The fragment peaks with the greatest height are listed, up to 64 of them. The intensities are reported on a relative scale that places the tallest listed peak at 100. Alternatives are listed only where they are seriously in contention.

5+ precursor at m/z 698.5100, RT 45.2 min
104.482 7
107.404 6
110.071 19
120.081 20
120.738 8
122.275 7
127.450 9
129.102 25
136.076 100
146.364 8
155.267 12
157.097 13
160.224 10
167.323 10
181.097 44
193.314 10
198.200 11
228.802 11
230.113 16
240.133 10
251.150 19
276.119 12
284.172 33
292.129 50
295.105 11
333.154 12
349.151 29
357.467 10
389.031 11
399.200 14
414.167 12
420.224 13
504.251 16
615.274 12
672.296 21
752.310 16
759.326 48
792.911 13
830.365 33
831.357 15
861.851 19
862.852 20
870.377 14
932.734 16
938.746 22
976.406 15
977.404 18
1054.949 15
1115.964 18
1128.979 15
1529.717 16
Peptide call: YQGVTQGFYTIHSC[Carbamidomethyl]FGGHNEDFIASGSEDHK
Confidence: 0.90
Close rivals: none
Chemical formula: C153H214N42O51S
Cleavages seen: 9 of 30
Protein: WD repeat-containing protein 26 (WDR26, Q9H7D7)
Position in protein: 564-594
Organism: Homo sapiens
Neutral mass: 3487.514 Da
Marked peaks:
136.076 → imm. Y
292.129 → b2
759.326 → y7
830.365 → y8
284.172 → y2
349.151 → b3
129.102 → y1-H2O
672.296 → y6
120.081 → imm. F
110.071 → imm. H
251.150 → int. IH
1115.964 → y20++
230.113 → int. TQ
399.200 → y3
157.097 → int. GV
615.274 → y5
333.154 → int. QGF

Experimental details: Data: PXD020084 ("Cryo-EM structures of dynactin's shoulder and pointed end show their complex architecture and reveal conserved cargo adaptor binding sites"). Organism: Homo sapiens. Proteolytic enzyme: trypsin. The peptides were measured on Orbitrap Fusion Lumos.